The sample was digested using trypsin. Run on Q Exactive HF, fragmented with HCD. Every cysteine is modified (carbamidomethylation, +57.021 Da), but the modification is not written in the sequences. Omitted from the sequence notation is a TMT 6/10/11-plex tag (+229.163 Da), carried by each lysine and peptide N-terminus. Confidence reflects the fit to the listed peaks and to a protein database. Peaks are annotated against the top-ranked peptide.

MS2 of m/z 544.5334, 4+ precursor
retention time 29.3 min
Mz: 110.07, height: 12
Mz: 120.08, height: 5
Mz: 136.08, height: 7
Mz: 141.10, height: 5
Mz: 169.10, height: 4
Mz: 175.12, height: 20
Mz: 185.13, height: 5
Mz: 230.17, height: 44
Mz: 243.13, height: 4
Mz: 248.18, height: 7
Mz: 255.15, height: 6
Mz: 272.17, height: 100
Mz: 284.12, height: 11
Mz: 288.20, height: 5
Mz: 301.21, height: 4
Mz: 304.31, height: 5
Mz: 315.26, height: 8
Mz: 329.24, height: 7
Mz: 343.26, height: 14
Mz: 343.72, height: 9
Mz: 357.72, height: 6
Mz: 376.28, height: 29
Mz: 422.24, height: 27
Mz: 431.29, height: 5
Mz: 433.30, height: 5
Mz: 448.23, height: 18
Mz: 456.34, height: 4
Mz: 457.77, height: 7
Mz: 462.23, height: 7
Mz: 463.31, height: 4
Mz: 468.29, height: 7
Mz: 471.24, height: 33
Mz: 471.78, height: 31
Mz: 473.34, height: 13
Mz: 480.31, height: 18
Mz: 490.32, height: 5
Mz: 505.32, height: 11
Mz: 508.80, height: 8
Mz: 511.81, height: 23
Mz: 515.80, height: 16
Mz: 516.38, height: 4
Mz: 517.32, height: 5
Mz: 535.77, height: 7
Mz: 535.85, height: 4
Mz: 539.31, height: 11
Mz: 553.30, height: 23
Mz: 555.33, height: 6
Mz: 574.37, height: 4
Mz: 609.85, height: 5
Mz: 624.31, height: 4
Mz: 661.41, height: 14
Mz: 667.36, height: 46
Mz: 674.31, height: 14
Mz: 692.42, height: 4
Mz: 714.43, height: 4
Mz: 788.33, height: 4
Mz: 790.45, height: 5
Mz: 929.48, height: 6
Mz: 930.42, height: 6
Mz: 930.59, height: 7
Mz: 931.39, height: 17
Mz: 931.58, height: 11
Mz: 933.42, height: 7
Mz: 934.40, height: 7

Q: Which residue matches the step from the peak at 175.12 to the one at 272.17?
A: The difference is 97.05, which corresponds to proline (P), residue mass 97.05.

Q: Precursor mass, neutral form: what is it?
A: The neutral mass is 2174.104 Da, from (m/z − 1.00728) × 4.

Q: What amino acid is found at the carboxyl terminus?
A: Arginine, R.

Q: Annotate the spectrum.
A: y2 (272.17); b9²⁺ (667.36); intact tag (230.17); b5²⁺ (422.24); b7²⁺ (553.30); y1 (175.12); b2 (480.31); b1 (343.26); y6 (674.31); imm H (110.07); internal DPA (284.12); a1 (315.26); imm Y (136.08); y10²⁺ (535.77); y2-NH3 (255.15); b4²⁺ (357.72); b8²⁺ (609.85); internal PA-CO (141.10); internal PA (169.10); b4 (714.43)

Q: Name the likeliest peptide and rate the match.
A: LHPHEVYLDPADATDPR (very strong)

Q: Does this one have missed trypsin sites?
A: None.

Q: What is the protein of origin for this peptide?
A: HECT domain E3 ubiquitin protein ligase 4 (Hectd4, A0A8I5ZZM0), residues 3996 to 4012; it is shared, with other genes numbering 1.

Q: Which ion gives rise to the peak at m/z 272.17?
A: Peak m/z 272.17 -> y2: the last 2 residues (PR), charge 1+.